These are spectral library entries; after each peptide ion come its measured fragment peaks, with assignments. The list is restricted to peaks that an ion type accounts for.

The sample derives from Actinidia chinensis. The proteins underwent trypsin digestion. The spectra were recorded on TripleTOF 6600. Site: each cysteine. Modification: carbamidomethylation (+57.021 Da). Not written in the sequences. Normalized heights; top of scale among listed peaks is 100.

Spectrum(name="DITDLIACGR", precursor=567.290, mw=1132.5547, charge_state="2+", peaks=[(201.124, 53, "a2"), (217.084, 6, "internal TD"), (229.119, 24, "b2"), (232.139, 4, "y2"), (330.168, 17, "b3"), (392.174, 12, "y3"), (445.191, 20, "b4"), (453.236, 6, "y8++"), (463.212, 57, "y4"), (540.265, 5, "b5-H2O"), (558.281, 27, "b5"), (576.291, 47, "y5"), (671.361, 9, "b6"), (689.372, 33, "y6"), (742.406, 4, "b7"), (804.408, 31, "y7"), (905.454, 100, "y8")])
Estimated confidence: strong

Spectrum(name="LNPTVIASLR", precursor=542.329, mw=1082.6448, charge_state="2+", peaks=[(171.113, 7, "internal PT-CO"), (199.106, 5, "internal PT"), (211.108, 7, "b2-NH3"), (228.135, 27, "b2"), (375.234, 7, "y3"), (409.205, 5, "b4-NH3"), (428.765, 100, "y8++"), (446.271, 10, "y4"), (507.289, 8, "b5-H2O"), (559.354, 35, "y5"), (658.425, 17, "y6"), (759.477, 13, "y7"), (838.526, 8, "y8-H2O"), (856.527, 82, "y8"), (970.569, 5, "y9")])
Estimated confidence: very strong

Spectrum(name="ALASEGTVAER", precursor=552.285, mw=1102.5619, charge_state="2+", peaks=[(157.130, 15, "a2"), (185.127, 60, "b2"), (343.194, 15, "b4"), (375.202, 15, "y3"), (454.229, 15, "b5-H2O"), (474.264, 15, "y4"), (543.285, 15, "p-H2O++"), (632.334, 55, "y6"), (761.378, 30, "y7"), (848.415, 100, "y8"), (901.436, 15, "y9-H2O"), (919.457, 100, "y9")])
Estimated confidence: strong